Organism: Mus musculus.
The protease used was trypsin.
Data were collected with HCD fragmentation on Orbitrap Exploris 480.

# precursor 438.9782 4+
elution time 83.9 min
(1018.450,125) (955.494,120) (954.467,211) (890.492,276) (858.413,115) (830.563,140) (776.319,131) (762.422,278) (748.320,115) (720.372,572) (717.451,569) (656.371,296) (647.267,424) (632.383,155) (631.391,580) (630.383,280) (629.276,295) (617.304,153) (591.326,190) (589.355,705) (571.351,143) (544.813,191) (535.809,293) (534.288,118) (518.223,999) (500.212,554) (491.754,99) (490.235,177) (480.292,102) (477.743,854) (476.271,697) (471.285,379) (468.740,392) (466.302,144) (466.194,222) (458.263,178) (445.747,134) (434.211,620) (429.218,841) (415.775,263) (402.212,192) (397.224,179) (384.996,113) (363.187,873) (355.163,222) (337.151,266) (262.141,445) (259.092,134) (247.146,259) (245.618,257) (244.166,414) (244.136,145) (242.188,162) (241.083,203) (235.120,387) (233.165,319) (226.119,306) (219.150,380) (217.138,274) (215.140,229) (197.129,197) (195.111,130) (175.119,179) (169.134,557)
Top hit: EDKYEEEIKILTDK, probability 99%
Calculated mass: 1751.8829 Da
Precursor mass error: +0.4 ppm
Explained intensity: 32%
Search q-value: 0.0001
Observed mass: 1751.884 Da
Residues whose order the peaks leave open: E1-E5, D13-K14
Ion assignments: 262.141 -> y2+; 363.187 -> y3+; 476.271 -> y4+; 589.355 -> y5+; 717.451 -> y6+; 415.775 -> y7++; 480.292 -> y8++; 544.813 -> y9++; 458.263 -> y4-H2O+; 471.285 -> y8-H2O++; 535.809 -> y9-H2O++; 355.163 -> b3-H2O+; 518.223 -> b4-H2O+; 647.267 -> b5-H2O+